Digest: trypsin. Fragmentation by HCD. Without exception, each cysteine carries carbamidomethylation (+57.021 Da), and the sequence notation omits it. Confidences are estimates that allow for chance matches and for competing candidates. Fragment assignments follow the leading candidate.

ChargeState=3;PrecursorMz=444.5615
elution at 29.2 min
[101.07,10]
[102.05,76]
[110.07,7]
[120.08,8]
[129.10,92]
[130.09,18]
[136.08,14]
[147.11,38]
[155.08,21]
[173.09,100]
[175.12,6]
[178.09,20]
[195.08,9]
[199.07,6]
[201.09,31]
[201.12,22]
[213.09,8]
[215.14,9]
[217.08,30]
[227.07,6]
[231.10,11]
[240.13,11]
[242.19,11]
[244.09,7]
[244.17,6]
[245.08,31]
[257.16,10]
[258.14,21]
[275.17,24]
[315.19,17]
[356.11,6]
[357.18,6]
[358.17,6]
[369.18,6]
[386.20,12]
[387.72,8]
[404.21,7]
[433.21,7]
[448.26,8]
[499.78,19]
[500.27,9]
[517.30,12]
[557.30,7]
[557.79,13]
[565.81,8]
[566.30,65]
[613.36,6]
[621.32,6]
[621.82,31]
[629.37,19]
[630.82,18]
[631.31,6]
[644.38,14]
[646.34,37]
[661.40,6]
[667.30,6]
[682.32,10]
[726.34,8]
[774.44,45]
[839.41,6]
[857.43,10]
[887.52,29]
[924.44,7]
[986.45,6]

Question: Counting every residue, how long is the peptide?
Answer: The peptide has 11 residues.

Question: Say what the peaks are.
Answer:
- imm(Q), 101.07
- imm(E), 102.05
- y1-H2O, 129.10
- y1-NH3, 130.09
- y1, 147.11
- a2, 173.09
- b2, 201.09
- int EN(+0.98)-CO, 217.08
- int EN(+0.98)-H2O, 227.07
- int LK, 242.19
- int EN(+0.98), 245.08
- y2-H2O, 257.16
- y2-NH3, 258.14
- y2, 275.17
- y3-H2O, 386.20
- y6++, 387.72
- y3, 404.21
- y8-H2O++, 499.78
- y4-NH3, 500.27
- y4, 517.30
- y9-H2O++, 557.30
- y9-NH3++, 557.79
- y9++, 566.30
- y10-H2O++, 621.82
- y10++, 630.82
- y5, 646.34
- y6, 774.44
- y7, 887.52

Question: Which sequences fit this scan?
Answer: {"AEN(+0.98)ELKELEQK": 0.99}